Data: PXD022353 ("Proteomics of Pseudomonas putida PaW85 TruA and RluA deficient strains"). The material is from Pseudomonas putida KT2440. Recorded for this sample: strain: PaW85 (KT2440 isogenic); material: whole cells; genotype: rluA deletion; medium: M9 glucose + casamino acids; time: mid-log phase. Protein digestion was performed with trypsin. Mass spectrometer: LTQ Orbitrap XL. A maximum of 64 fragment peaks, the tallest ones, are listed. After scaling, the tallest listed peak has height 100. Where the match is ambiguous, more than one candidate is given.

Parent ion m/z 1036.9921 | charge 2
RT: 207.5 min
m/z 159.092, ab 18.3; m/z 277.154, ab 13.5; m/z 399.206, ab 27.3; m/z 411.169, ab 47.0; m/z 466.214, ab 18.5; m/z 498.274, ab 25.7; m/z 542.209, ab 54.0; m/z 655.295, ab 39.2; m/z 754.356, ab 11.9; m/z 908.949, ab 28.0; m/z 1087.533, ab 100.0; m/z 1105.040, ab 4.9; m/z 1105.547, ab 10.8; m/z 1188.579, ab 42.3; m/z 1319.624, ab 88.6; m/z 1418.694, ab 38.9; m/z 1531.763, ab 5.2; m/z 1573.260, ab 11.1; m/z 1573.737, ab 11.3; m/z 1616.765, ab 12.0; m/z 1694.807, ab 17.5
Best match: C[Pyro-carbamidomethyl]IPGMLVMTPSDENELRK [weak]
Neutral mass: 2071.970 Da
Assigned peaks: y(9) (1087.533); y(11) (1319.624); b(5) (542.209); b(4) (411.169); y(10) (1188.579); b(6) (655.295); y(12) (1418.694); y(16)(2+) (908.949); int. IPGM (399.206); int. PGMLV (498.274); b(7) (754.356); y(13) (1531.763)